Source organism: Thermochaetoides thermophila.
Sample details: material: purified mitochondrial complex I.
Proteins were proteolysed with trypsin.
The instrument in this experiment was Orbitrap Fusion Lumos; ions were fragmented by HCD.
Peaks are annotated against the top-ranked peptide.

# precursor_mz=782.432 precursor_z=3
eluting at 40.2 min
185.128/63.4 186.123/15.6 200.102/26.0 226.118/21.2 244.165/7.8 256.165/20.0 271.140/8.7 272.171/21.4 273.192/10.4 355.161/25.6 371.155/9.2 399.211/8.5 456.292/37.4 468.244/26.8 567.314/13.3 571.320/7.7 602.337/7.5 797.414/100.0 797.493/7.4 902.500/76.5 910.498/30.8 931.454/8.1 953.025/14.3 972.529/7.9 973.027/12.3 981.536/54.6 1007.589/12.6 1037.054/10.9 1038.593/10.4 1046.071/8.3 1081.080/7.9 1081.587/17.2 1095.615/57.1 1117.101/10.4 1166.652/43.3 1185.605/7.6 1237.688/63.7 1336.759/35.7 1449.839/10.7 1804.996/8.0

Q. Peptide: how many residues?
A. 23 residues.

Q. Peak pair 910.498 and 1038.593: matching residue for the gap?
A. With a residue mass of 128.095, lysine (K) matches the gap of 128.095.

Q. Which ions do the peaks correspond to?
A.
| m/z | ion |
|---|---|
| 272.171 | y2 +PR |
| 456.292 | y4 +AL |
| 571.320 | y5 +D |
| 797.414 | y7 +PE |
| 399.211 | y7++ |
| 910.498 | y8 +L |
| 1038.593 | y9 +K |
| 1095.615 | y10 +G |
| 1166.652 | y11 +A |
| 1237.688 | y12 +A |
| 1336.759 | y13 +V |
| 1449.839 | y14 +L |
| 902.500 | y17++ +PQE |
| 953.025 | y18++ +T |
| 981.536 | y19++ +G |
| 1081.080 | y21++ +AQ |
| 185.128 | b2 +IA |
| 256.165 | b3 +A |
| 972.529 | y19-H2O++ |
| 973.027 | y19-NH3++ |
| 1037.054 | y20-NH3++ |
| 186.123 | int(GK) |
| 200.102 | int(AQ) |
| 226.118 | int(PQ) |
| 271.140 | int(AAQ) |
| 355.161 | int(PQE) |
| 468.244 | int(PQEL) |
| 567.314 | int(PQELV) |
| 1081.587 | y21++ isotope |

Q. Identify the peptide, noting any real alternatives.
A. IAAQGTPQELVAAGKLPEDALPR
Reliability: almost certain, 99%

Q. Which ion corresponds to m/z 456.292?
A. The peak at m/z 456.292 is assigned to y4, which represents the last 4 residues (ALPR), charge 1+.

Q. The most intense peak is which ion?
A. Peak at m/z 797.414, assigned y7: the last 7 residues (PEDALPR), charge 1+.

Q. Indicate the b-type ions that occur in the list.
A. b2 and b3.

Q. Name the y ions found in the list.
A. y2, y4, y5, y7, y8, y9, y10, y11, y12, y13, y14, y17, y18, y19 and y21.